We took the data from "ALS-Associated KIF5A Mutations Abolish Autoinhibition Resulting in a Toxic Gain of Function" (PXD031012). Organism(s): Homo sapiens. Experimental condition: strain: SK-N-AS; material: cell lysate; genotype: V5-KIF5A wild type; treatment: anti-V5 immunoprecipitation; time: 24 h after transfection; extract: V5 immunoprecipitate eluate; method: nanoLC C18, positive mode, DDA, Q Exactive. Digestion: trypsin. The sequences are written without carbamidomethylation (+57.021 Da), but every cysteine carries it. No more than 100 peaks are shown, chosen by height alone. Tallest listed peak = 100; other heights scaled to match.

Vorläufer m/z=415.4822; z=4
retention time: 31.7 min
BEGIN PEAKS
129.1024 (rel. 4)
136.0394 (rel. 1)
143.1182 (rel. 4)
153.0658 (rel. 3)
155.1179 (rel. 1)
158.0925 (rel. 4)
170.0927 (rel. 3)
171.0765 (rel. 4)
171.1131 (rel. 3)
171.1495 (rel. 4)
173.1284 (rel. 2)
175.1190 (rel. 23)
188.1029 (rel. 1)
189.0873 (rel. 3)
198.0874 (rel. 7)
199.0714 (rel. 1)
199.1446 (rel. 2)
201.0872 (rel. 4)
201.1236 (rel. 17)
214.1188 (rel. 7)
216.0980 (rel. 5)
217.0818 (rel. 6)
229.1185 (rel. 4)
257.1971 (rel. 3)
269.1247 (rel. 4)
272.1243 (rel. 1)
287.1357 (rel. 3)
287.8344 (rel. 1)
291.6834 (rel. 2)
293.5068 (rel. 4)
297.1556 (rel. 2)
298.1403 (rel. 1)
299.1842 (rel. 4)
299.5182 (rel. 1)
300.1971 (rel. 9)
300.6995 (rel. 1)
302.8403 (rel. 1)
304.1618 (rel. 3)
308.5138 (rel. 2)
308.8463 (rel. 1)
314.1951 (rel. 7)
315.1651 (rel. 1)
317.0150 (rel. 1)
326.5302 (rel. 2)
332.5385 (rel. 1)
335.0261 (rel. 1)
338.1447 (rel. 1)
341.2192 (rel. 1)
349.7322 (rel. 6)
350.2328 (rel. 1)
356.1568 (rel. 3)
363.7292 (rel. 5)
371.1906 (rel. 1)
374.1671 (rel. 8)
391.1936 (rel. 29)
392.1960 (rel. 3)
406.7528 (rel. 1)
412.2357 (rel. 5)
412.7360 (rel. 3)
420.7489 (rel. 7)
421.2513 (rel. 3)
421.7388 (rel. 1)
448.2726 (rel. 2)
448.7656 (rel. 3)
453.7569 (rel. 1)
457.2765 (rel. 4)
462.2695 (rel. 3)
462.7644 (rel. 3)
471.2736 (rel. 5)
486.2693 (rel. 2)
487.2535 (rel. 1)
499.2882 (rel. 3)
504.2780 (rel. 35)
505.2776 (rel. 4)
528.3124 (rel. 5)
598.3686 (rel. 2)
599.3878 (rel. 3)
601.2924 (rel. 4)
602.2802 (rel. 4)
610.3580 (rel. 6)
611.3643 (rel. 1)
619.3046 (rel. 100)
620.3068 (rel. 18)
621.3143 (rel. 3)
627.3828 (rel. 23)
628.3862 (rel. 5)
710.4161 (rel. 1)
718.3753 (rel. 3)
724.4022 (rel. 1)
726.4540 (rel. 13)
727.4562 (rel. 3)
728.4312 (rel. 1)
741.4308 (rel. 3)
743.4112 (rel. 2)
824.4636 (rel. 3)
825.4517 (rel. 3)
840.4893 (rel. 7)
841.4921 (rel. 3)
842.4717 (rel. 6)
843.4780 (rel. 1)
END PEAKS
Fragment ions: 175.12 = y1, 304.16 = y2, 391.19 = y3, 504.28 = y4, 619.30 = y5, 718.38 = y6, 257.20 = b2, 129.10 = b2++, 457.28 = b4, 528.31 = b5, 627.38 = b6, 314.20 = b6++, 726.45 = b7, 363.73 = b7++, 840.49 = b8, 420.75 = b8++, 471.27 = b9++, 158.09 = y1-NH3, 287.14 = y2-NH3, 374.17 = y3-NH3, 486.27 = y4-H2O, 487.25 = y4-NH3, 601.29 = y5-H2O, 602.28 = y5-NH3, 610.36 = b6-NH3, 412.24 = b8-NH3++, 462.27 = b9-H2O++, 462.76 = b9-NH3++, 599.39 = a6, 143.12 = AV-CO internal, 171.11 = AV internal, 171.15 = VV-CO internal, 173.13 = TV-CO internal, 188.10 = NT-CO internal, 189.09 = SE-CO internal, 198.09 = NT-H2O internal, 199.07 = SE-H2O internal, 199.14 = VV internal, 201.09 = AE internal, 201.12 = TV internal, 214.12 = VN internal, 216.10 = NT internal, 217.08 = SE internal, 229.12 = DI internal, 272.12 = AEA internal, 297.16 = VNT-H2O internal, 315.17 = VNT internal, 371.19 = AEAV internal, 392.20 = y3 13C, 412.74 = b8-NH3++ 13C, 421.25 = b8++ 13C, 505.28 = y4 13C, 611.36 = b6-NH3 13C, 620.31 = y5 13C, 621.31 = y5 13C2, 628.39 = b6 13C, 727.46 = b7 13C, 841.49 = b8 13C
First choice: KKAEAVVNTVDISER, 0.99
Modifications: none; Elemental formula: C70H123N21O25; Calculated monoisotopic mass: 1657.8999 Da; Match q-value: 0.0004; Protein match: pre-rRNA 2'-O-ribose RNA methyltransferase FTSJ3 (FTSJ3, Q8IY81); Precursor neutral mass: 1657.900 Da; Order not shown by the fragments: A3-E4